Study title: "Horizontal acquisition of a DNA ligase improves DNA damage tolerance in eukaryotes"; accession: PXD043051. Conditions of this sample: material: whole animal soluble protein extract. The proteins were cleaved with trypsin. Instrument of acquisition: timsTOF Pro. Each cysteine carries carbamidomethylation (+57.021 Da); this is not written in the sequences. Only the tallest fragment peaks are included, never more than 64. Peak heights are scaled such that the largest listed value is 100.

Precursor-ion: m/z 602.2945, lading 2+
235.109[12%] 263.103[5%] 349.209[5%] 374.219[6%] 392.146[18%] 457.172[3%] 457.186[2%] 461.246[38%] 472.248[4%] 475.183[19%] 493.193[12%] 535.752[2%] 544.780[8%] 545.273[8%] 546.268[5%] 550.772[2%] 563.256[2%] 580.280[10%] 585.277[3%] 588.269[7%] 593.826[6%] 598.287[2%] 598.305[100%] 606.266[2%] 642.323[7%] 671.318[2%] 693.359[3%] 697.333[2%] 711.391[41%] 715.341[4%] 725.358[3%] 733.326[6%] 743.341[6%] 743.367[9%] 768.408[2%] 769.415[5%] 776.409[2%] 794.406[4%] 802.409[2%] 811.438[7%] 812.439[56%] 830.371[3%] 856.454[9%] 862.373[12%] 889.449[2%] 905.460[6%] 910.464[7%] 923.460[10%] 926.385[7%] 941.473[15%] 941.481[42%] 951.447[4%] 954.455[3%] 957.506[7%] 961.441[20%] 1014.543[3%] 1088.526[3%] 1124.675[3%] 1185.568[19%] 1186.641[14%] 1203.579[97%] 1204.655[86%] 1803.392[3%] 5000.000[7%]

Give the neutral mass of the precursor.
From (m/z − 1.00728) × 2 we get 1202.574 Da.

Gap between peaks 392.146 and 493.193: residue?
The residue matching the gap of 101.047 is threonine (T), residue mass 101.048.

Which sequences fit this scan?
DFETLHSAQR (99%)

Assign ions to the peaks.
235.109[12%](a2) 263.103[5%](b2) 349.209[5%](?) 374.219[6%](y3) 392.146[18%](b3) 457.172[3%](?) 457.186[2%](?) 461.246[38%](y4) 472.248[4%](?) 475.183[19%](b4-H2O) 493.193[12%](b4) 535.752[2%](?) 544.780[8%](y9++) 545.273[8%](?) 546.268[5%](?) 550.772[2%](?) 563.256[2%](?) 580.280[10%](?) 585.277[3%](?) 588.269[7%](b5-H2O) 593.826[6%](?) 598.287[2%](?) 598.305[100%](y5) 606.266[2%](?) 642.323[7%](?) 671.318[2%](?) 693.359[3%](?) 697.333[2%](?) 711.391[41%](y6) 715.341[4%](a6) 725.358[3%](?) 733.326[6%](?) 743.341[6%](b6) 743.367[9%](?) 768.408[2%](?) 769.415[5%](?) 776.409[2%](?) 794.406[4%](?) 802.409[2%](?) 811.438[7%](?) 812.439[56%](y7) 830.371[3%](b7) 856.454[9%](?) 862.373[12%](?) 889.449[2%](?) 905.460[6%](?) 910.464[7%](?) 923.460[10%](?) 926.385[7%](?) 941.473[15%](?) 941.481[42%](y8) 951.447[4%](?) 954.455[3%](?) 957.506[7%](?) 961.441[20%](?) 1014.543[3%](?) 1088.526[3%](?) 1124.675[3%](?) 1185.568[19%](?) 1186.641[14%](?) 1203.579[97%](p) 1204.655[86%](?) 1803.392[3%](?) 5000.000[7%](?)